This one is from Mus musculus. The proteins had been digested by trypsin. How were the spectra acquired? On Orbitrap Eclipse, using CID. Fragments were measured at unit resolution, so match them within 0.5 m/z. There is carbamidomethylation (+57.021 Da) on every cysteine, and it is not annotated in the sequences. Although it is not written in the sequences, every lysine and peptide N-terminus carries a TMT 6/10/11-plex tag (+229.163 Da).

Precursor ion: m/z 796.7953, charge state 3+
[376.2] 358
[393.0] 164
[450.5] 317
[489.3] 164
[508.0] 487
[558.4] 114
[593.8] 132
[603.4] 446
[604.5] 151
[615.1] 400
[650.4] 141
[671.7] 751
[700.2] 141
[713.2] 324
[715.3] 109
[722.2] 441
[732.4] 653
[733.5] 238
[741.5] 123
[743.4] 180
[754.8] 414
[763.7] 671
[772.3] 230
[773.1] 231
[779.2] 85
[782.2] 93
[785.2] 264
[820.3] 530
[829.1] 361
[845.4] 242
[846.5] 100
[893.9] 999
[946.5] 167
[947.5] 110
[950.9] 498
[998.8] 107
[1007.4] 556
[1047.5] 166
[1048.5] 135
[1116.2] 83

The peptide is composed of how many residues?
Length: 17 residues.

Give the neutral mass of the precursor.
2387.364 Da, which is the difference m/z − 1.00728 multiplied by 3.

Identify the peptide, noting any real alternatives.
GRILDDDTIITTLENLK, near certain

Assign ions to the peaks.
b14^2+ = 893.9 | b10^2+ = 671.7 | y4 = 732.4 | b16^2+ = 1007.4 | b15^2+ = 950.9 | b7^2+ = 508.0 | y3 = 603.4 | b11^2+ = 722.2 | b9^2+ = 615.1 | b13^2+ = 829.1 | y1 = 376.2 | b6^2+ = 450.5 | y5 = 845.4 | y4 M+1 = 733.5 | b12^2+ = 772.3 | y6 = 946.5 | y7 = 1047.5 | b5^2+ = 393.0 | y2 = 489.3 | y3 M+1 = 604.5 | y7 M+1 = 1048.5 | b8^2+ = 558.4 | y6 M+1 = 947.5 | y4-NH3 = 715.3 | y5 M+1 = 846.5

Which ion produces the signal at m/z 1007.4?
m/z 1007.4 = b16^2+; the first 16 residues (GRILDDDTIITTLENL), charge 2+.

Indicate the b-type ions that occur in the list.
b5, b6, b7, b8, b9, b10, b11, b12, b13, b14, b15 and b16.

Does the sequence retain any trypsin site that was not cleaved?
missed=1; after R2.